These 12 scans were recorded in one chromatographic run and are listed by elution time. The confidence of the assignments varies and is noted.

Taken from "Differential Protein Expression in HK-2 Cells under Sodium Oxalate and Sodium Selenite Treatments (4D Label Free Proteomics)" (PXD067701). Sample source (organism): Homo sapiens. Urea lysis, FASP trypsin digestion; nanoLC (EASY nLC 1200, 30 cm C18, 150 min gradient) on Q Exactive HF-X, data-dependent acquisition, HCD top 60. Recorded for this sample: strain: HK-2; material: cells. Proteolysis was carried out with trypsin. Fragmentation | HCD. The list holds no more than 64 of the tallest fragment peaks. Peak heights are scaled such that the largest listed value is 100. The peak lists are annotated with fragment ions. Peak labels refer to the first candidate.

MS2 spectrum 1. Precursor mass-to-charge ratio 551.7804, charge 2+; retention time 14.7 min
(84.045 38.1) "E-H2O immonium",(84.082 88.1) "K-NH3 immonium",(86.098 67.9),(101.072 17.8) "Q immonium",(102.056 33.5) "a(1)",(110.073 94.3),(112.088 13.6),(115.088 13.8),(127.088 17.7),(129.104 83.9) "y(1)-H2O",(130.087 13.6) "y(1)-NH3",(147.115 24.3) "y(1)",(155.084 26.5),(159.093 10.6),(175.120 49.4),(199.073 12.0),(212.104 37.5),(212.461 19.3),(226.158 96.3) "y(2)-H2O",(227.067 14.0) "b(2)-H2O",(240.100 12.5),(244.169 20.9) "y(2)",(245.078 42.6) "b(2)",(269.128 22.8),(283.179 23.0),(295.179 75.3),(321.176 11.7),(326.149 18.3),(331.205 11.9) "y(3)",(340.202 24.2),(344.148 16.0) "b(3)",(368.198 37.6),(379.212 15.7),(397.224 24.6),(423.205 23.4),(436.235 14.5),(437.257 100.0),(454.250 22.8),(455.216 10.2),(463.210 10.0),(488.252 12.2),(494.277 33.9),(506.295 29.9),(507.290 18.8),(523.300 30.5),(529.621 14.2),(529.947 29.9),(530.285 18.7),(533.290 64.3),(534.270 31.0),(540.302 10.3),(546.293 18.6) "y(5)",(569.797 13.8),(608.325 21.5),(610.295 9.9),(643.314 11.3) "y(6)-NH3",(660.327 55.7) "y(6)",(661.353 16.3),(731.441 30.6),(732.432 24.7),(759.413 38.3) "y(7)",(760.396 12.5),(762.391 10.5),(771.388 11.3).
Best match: EDVVNQSSPK
Assignment confidence: 99%
Modifications: none; Molecular formula: C45H75N13O19; Theoretical neutral mass: 1101.5302 Da; Cleavages seen: 7 of 9; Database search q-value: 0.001; Precursor neutral mass: 1101.546 Da; Peptide ends: one end was not made by the enzyme; Residues the ladder does not order: E1-D2, Q6-S7

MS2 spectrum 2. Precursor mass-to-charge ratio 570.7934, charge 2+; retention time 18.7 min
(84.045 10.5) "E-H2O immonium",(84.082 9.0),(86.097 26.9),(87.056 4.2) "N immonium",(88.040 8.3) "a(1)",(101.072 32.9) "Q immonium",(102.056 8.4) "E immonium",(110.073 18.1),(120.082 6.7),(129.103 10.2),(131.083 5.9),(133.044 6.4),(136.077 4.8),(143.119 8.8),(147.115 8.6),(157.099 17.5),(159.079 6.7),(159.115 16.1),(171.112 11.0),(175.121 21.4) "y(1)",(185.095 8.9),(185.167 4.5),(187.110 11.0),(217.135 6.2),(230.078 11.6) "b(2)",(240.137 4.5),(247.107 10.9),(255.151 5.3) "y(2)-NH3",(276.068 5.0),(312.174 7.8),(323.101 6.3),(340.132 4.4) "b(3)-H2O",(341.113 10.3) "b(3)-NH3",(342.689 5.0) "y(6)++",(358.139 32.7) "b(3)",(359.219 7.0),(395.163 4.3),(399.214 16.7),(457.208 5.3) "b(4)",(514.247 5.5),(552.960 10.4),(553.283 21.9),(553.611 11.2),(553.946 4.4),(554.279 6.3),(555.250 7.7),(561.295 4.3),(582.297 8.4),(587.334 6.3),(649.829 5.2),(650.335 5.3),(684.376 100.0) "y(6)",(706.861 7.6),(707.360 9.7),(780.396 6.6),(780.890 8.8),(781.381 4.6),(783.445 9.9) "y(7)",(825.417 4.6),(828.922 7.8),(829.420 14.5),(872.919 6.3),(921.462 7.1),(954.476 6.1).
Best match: DNQVPVESPR
Assignment confidence: 55%
Precursor neutral mass: 1139.572 Da

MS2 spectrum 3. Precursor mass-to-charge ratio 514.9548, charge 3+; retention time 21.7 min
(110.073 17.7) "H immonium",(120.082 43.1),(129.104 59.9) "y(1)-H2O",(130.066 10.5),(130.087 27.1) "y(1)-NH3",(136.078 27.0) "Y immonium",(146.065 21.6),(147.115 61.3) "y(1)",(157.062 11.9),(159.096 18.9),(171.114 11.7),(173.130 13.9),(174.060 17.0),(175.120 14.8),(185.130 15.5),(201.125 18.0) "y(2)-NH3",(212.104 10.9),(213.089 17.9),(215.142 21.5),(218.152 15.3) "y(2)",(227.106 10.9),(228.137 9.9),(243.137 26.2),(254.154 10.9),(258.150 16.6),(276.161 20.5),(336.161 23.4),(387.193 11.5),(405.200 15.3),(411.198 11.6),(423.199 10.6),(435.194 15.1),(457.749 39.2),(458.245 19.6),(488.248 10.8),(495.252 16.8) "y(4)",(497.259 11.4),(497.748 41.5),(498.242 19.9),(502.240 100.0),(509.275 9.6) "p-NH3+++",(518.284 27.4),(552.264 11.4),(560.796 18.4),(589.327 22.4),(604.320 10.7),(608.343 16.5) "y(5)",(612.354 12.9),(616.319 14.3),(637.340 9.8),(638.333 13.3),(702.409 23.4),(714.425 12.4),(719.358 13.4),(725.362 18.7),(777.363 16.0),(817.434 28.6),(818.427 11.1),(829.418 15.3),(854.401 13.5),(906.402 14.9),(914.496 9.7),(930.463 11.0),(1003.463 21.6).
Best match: KAEHDQLLLNYAK
Assignment confidence: 60%
Precursor neutral mass: 1541.843 Da

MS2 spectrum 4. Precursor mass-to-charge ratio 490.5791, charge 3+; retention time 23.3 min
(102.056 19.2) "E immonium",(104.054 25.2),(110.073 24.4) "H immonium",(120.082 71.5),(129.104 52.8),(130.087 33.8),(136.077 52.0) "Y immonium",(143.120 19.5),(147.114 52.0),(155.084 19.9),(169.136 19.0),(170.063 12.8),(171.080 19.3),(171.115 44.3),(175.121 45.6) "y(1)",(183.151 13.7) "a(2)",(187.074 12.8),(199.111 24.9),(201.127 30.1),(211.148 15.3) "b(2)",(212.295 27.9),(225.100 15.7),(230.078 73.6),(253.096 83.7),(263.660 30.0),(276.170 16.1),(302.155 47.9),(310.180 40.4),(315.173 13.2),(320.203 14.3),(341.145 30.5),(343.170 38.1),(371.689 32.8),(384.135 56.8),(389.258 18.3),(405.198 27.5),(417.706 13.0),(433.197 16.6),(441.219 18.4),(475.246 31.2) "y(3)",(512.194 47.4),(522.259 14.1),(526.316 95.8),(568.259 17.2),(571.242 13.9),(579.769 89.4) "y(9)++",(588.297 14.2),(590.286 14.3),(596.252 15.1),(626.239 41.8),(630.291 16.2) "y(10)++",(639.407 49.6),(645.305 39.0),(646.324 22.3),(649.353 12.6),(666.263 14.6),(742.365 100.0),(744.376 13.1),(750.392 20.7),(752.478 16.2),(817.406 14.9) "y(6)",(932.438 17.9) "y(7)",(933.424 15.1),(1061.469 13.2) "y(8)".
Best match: LPTPEDNLDHYR
Assignment confidence: 99%
Modifications: none; Molecular formula: C64H96N18O22; Theoretical neutral mass: 1468.6947 Da; Cleavages seen: 7 of 11; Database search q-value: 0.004; Precursor neutral mass: 1468.715 Da; Peptide ends: one end was not made by the enzyme; Residues the ladder does not order: L1-P2, N7-D9, H10-Y11

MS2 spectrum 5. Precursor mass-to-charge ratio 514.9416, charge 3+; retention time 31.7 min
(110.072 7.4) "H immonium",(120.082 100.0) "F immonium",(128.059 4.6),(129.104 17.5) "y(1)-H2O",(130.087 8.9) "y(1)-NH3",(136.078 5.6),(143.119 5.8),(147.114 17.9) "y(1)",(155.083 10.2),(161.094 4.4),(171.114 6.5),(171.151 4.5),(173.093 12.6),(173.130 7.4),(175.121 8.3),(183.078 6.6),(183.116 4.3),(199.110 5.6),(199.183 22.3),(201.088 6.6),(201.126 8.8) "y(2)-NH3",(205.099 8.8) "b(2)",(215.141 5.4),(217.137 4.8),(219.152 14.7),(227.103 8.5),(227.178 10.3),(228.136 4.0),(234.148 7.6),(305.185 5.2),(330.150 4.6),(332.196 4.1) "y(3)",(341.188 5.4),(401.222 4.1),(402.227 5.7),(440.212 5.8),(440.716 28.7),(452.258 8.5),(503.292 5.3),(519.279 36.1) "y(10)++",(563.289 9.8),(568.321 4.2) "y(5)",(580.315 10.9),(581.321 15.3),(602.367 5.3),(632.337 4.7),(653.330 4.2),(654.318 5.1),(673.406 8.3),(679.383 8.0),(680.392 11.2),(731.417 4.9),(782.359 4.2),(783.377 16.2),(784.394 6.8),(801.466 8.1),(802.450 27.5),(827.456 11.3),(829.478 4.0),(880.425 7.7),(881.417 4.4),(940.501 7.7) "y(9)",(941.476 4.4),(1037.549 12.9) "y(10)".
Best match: FGISTPGSDLHVNAK
Assignment confidence: 85%
Modifications: none; Molecular formula: C68H107N19O22; Theoretical neutral mass: 1541.7838 Da; Cleavages seen: 6 of 14; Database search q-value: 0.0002; Precursor neutral mass: 1541.803 Da; Peptide ends: one end was not made by the enzyme; Residues the ladder does not order: F1-G2, I3-T5, G7-L10, H11-V12, N13-A14

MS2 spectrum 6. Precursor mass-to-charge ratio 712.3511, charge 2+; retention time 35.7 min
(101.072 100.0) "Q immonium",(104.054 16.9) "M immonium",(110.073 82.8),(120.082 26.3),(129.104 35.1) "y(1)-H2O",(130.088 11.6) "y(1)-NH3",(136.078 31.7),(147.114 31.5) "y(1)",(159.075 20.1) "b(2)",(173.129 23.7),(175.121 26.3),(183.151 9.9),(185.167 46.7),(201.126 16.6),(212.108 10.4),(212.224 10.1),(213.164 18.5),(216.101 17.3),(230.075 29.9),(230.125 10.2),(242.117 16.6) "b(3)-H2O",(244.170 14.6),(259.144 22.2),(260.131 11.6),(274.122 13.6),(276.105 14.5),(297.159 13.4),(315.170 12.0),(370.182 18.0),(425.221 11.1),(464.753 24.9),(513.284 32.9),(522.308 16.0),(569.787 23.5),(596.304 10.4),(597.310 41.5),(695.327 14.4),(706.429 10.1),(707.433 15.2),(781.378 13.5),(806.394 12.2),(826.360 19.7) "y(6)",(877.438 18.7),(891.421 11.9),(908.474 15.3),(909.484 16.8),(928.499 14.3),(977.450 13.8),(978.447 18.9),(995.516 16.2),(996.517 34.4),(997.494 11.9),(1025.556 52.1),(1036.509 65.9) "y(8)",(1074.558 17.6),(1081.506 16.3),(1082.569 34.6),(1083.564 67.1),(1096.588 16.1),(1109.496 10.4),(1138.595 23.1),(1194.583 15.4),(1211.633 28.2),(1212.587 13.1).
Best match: TGTQPITC[Carbamidomethyl]TWMK
Assignment confidence: 55%
Precursor neutral mass: 1422.688 Da

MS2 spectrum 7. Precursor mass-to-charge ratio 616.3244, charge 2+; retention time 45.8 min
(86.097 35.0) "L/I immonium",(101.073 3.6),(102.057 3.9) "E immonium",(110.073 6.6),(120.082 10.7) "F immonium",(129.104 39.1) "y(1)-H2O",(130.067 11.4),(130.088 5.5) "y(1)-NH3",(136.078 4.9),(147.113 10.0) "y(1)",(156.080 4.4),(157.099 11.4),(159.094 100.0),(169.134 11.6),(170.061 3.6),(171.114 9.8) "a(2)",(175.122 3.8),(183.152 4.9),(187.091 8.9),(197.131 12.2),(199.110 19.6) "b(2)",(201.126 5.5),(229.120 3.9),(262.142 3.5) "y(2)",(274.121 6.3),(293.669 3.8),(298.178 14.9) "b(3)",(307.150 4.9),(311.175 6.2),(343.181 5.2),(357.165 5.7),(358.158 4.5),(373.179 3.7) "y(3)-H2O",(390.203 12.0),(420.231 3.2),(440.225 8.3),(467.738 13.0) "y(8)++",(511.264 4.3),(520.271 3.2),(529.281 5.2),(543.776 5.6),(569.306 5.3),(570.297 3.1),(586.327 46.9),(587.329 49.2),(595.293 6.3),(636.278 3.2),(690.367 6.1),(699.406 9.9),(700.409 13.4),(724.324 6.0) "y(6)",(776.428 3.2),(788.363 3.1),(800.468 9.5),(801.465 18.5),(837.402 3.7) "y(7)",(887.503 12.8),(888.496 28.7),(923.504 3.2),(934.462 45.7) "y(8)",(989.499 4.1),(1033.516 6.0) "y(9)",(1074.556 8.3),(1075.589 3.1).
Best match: TPVPLEGFEDK
Assignment confidence: 99%
Modifications: none; Molecular formula: C56H86N12O19; Theoretical neutral mass: 1230.6132 Da; Cleavages seen: 6 of 10; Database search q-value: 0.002; Precursor neutral mass: 1230.634 Da; Peptide ends: one end was not made by the enzyme; Residues the ladder does not order: T1-P2, E6-E9

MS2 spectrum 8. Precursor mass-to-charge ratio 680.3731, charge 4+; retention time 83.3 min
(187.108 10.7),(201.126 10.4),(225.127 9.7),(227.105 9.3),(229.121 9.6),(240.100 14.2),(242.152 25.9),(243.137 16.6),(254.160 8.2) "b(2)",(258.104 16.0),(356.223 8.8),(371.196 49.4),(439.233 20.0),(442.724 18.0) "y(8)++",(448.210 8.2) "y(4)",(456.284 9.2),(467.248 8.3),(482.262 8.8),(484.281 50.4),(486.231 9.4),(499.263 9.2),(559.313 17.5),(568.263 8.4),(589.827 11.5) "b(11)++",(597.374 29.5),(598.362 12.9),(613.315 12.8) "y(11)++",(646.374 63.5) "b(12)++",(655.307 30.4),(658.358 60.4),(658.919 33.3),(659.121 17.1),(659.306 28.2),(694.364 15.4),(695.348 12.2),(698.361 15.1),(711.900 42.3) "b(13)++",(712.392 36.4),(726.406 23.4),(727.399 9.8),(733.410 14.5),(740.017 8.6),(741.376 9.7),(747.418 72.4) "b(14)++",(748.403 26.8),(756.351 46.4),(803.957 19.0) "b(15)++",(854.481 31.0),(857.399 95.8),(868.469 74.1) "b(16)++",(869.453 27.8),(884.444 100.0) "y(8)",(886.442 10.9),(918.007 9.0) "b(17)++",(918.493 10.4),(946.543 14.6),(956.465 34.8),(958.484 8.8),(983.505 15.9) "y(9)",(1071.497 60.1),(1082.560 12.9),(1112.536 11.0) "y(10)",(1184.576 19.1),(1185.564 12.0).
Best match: PRPPRPEPPPGLMALEVPEPLGEDK
Assignment confidence: 90%
Modifications: none; Molecular formula: C122H196N32O36S; Theoretical neutral mass: 2717.4211 Da; Cleavages seen: 9 of 24; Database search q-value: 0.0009; Precursor neutral mass: 2717.463 Da; Residues the ladder does not order: P1-R2, P3-G11, P18-L21, G22-K25

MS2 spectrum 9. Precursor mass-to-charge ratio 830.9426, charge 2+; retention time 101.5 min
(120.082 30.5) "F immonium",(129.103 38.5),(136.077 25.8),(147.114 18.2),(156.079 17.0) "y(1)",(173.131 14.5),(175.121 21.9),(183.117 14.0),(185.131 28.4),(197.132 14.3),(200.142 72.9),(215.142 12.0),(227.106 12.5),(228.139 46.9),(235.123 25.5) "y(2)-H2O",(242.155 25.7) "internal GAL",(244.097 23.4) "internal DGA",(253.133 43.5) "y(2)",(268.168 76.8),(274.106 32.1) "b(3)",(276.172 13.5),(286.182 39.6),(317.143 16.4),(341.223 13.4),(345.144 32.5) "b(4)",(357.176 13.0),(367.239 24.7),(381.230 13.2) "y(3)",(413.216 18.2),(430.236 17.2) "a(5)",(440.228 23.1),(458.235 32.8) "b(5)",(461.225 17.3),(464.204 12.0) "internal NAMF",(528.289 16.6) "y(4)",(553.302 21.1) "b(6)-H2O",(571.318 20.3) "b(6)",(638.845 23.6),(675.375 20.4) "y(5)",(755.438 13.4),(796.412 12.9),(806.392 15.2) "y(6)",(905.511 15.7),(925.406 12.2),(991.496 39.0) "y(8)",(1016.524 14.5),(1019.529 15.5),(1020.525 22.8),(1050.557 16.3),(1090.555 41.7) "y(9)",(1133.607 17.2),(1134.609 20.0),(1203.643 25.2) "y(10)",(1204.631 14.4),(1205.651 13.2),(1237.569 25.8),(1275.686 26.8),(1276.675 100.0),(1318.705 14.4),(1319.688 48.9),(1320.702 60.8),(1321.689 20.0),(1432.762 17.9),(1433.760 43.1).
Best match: TDGALLVNAMFFKPH
Assignment confidence: 99%
Modifications: none; Molecular formula: C77H117N19O20S; Theoretical neutral mass: 1659.8443 Da; Cleavages seen: 11 of 14; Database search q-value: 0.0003; Precursor neutral mass: 1659.871 Da; Peptide ends: one end was not made by the enzyme; Residues the ladder does not order: T1-G3, N8-A9

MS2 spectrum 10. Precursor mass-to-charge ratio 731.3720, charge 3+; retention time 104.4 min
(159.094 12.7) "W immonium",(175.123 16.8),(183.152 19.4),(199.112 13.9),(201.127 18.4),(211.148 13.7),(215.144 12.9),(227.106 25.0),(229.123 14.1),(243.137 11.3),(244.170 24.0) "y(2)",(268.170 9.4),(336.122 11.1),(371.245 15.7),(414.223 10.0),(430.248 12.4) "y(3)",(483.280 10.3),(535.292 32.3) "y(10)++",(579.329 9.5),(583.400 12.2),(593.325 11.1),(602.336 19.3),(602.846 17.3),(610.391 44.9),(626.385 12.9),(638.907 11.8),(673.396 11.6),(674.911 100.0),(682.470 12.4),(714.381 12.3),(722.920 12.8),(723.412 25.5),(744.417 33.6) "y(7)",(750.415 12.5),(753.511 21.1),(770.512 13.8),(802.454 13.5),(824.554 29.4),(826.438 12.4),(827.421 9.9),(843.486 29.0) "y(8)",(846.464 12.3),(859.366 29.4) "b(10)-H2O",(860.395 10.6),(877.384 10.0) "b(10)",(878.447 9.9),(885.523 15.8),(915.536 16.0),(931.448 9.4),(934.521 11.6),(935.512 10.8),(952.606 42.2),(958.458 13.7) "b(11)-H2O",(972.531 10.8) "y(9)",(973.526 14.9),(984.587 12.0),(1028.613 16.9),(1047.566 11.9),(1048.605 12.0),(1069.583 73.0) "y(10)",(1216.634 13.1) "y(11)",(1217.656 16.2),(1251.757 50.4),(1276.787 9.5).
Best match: MSDVSAGGATVFPEVGASVWPK
Assignment confidence: 90%
Modifications: none; Molecular formula: C98H150N24O31S; Theoretical neutral mass: 2191.0620 Da; Cleavages seen: 8 of 21; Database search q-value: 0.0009; Precursor neutral mass: 2191.094 Da; Peptide ends: one end was not made by the enzyme; Residues the ladder does not order: M1-T10, G16-V19, P21-K22

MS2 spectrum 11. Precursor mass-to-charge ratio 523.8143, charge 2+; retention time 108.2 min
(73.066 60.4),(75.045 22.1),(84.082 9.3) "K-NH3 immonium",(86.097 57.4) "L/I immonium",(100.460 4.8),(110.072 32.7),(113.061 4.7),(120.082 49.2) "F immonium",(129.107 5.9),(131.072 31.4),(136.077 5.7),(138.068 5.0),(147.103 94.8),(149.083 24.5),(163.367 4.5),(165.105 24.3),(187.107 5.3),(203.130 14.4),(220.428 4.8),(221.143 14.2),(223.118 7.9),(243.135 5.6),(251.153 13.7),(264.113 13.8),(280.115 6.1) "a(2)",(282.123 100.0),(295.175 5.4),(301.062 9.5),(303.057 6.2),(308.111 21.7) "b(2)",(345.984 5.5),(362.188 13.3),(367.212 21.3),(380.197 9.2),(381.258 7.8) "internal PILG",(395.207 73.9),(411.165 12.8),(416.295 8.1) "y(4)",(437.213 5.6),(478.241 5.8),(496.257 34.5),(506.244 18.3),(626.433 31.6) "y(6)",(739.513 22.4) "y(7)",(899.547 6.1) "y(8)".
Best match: FC[Carbamidomethyl]LPILGVK
Assignment confidence: 75%
Precursor neutral mass: 1045.614 Da

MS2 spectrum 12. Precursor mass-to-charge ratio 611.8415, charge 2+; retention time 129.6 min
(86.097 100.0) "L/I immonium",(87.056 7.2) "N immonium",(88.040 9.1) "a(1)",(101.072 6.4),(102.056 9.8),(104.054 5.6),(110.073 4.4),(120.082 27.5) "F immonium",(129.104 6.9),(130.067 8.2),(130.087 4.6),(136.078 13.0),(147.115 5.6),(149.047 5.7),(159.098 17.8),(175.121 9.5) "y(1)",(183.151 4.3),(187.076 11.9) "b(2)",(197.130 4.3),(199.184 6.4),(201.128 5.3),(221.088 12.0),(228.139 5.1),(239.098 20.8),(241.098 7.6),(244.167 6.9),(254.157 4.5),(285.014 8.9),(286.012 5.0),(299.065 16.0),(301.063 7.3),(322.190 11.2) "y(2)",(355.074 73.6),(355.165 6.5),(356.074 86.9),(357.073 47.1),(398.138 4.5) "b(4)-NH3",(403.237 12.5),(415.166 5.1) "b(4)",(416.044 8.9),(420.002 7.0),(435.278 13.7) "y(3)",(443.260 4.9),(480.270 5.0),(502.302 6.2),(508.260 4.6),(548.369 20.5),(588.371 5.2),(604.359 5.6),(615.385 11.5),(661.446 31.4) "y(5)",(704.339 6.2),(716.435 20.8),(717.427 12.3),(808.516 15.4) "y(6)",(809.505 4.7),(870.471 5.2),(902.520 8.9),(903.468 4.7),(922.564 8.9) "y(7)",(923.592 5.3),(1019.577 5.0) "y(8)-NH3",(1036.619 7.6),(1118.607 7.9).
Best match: DANNFLILFR
Assignment confidence: 95%
Modifications: none; Molecular formula: C57H87N15O15; Theoretical neutral mass: 1221.6506 Da; Cleavages seen: 7 of 9; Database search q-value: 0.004; Precursor neutral mass: 1221.668 Da; Peptide ends: one end was not made by the enzyme; Residues the ladder does not order: D1-A2